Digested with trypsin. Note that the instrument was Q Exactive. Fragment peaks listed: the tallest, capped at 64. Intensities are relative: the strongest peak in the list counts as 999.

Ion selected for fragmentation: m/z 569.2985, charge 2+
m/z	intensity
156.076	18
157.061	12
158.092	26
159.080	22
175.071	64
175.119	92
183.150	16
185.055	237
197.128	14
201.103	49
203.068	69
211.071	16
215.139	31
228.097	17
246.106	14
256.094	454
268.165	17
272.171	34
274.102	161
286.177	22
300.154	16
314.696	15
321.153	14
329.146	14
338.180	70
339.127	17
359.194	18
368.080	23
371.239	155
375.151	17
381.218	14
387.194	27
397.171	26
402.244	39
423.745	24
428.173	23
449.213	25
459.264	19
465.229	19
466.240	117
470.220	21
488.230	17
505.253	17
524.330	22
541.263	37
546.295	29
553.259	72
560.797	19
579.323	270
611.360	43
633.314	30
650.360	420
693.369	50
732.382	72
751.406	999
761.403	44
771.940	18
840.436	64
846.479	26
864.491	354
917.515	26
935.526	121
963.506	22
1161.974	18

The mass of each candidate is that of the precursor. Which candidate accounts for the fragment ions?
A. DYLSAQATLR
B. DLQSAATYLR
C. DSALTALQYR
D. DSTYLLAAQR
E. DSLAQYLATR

Answer: C (DSALTALQYR). Matching b and y ions: 1 for A, 1 for B, 11 for C, 3 for D and 5 for E.

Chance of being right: 0.99
Peak assignments:
* 751.406 = y6+
* 256.094 = b3-H2O+
* 650.360 = y5+
* 864.491 = y7+
* 579.323 = y4+
* 185.055 = b2-H2O+
* 274.102 = b3+
* 935.526 = y8+
* 466.240 = y3+
* 175.119 = y1+
* 338.180 = y2+
* 203.068 = b2+
* 175.071 = a2+
* 541.263 = b6-H2O+
* 215.139 = int LT
* 846.479 = y7-H2O+
* 158.092 = y1-NH3+
* 917.515 = y8-H2O+
* 449.213 = y3-NH3+
* 423.745 = y7-H2O++
* 286.177 = int ALT
* 470.220 = b5-H2O+
* 459.264 = y8-H2O++
* 488.230 = b5+
* 268.165 = int ALT-H2O
* 321.153 = y2-NH3+
* 246.106 = a3+
* 197.128 = int LT-H2O